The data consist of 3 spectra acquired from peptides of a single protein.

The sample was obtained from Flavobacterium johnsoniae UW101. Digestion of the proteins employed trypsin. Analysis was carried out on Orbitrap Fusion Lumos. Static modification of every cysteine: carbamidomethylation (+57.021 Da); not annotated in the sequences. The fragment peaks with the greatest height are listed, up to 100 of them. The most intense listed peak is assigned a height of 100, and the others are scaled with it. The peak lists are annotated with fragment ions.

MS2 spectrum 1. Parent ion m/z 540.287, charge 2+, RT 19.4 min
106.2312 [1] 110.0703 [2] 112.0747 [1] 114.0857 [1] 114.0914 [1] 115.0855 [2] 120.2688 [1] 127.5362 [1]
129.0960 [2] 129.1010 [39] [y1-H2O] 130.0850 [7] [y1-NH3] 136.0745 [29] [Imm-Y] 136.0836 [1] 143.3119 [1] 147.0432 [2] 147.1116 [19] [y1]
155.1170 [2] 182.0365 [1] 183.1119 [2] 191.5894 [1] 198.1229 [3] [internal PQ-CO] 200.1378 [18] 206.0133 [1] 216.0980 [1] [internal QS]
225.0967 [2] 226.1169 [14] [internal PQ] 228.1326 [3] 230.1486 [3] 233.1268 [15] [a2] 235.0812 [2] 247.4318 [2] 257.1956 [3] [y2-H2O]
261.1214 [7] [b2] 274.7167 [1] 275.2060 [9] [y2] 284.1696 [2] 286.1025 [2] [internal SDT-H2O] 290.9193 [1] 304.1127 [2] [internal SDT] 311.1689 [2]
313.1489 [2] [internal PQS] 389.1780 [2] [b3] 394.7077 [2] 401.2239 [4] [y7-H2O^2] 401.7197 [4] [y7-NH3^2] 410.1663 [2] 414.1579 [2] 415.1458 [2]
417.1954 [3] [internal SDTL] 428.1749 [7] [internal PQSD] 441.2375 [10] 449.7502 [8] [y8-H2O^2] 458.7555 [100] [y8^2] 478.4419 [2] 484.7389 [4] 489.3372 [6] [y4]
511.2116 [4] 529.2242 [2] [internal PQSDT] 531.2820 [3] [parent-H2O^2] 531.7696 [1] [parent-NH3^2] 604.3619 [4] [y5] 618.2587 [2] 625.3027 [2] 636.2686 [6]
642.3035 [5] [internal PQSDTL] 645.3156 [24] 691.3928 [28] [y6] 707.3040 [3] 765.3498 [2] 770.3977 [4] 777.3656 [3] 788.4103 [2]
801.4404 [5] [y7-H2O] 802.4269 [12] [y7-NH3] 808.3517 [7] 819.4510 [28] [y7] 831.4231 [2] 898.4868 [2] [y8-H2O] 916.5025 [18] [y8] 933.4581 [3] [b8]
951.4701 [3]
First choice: YPQSDTLKK (almost certain, 99%)

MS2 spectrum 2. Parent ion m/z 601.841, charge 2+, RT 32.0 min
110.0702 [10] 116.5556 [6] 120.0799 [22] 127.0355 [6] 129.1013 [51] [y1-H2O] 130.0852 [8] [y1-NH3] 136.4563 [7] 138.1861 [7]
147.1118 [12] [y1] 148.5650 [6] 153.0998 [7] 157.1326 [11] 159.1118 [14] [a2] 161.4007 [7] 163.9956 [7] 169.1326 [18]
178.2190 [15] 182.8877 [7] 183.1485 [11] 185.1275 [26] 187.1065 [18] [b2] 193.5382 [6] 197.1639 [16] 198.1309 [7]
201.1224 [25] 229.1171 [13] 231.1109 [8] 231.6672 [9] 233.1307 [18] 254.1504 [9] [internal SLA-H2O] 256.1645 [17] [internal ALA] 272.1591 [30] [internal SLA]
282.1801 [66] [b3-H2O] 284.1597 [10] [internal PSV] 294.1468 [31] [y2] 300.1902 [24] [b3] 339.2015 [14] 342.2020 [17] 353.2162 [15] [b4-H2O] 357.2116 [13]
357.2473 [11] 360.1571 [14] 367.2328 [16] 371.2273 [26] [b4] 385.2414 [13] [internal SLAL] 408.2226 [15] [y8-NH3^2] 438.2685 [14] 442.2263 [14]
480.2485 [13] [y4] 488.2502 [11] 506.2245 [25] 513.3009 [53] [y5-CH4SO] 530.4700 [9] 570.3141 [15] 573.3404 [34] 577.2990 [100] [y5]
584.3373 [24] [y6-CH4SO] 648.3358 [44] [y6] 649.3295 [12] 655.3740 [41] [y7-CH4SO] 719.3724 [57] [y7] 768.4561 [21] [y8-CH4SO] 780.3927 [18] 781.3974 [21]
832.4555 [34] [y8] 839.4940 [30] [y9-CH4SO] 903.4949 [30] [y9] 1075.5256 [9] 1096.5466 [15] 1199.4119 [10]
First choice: VSLALAAPSVM[Oxidation]K (almost certain, 99%)

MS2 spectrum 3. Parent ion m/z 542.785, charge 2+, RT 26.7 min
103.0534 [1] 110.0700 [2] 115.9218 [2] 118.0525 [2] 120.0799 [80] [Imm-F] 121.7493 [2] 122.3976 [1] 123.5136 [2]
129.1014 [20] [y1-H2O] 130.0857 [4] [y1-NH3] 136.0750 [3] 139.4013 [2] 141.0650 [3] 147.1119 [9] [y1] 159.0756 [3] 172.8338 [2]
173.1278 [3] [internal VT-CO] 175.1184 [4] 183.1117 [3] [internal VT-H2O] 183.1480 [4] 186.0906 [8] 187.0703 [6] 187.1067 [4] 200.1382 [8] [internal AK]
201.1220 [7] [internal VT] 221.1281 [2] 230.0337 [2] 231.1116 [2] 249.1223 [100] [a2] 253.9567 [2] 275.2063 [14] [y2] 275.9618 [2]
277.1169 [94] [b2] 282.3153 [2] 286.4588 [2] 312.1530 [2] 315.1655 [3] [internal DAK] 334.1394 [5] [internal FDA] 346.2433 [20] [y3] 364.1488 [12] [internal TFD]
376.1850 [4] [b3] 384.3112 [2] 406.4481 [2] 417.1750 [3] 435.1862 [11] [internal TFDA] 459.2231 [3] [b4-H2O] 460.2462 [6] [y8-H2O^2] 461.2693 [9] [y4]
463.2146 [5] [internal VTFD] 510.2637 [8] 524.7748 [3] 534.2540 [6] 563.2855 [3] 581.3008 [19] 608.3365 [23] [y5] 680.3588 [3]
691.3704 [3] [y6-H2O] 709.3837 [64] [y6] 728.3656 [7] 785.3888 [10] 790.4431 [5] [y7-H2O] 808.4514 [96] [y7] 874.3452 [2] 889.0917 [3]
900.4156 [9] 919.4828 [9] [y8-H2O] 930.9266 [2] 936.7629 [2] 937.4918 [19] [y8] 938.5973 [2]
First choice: FEVTFDAKK (almost certain, 99%)
Probably co-isolated: ADDGFATAYR [z=2] - 175.1184 [y1], 187.0703 [b2], 510.2637 [y4], 581.3008 [y5], 728.3656 [y6], 785.3888 [y7], 900.4156 [y8]

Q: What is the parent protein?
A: Alpha-2-macroglobulin domain protein (Fjoh_0415, A5FMW7).